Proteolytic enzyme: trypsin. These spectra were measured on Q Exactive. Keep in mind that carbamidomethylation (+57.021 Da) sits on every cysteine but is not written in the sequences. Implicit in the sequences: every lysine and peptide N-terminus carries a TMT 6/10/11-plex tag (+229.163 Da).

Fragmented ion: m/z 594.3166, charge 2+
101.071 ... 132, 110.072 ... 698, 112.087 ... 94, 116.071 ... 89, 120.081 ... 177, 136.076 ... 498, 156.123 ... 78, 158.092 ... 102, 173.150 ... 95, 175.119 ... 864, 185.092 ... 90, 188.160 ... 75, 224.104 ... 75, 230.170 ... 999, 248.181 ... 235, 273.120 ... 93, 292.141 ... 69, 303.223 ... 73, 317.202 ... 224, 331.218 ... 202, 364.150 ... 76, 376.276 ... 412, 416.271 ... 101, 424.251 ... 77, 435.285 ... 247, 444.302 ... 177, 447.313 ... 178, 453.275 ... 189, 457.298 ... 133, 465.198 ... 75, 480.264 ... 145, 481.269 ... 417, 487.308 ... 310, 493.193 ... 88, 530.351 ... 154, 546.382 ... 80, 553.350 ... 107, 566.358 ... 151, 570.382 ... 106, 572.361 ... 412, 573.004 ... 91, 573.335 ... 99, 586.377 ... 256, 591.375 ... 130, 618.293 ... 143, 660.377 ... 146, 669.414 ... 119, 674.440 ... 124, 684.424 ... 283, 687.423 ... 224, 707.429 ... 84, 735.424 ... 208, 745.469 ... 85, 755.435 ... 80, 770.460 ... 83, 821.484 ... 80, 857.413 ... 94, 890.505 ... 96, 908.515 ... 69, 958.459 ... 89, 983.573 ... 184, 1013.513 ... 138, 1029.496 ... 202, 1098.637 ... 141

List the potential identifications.
- TIQYYDR, probability 98%

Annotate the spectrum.
- imm. Q, 101.071
- imm. R-NH3, 112.087
- imm. Y, 136.076
- y1-NH3, 158.092
- y1, 175.119
- cleaved tag, 230.170
- y2-NH3, 273.120
- a1, 303.223
- b1, 331.218
- b2, 444.302
- b3, 572.361
- a4, 707.429
- b4, 735.424
- y6, 857.413
- b6, 1013.513

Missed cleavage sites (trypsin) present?
No.

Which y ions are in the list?
y1 and y6.

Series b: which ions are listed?
b1, b2, b3, b4 and b6.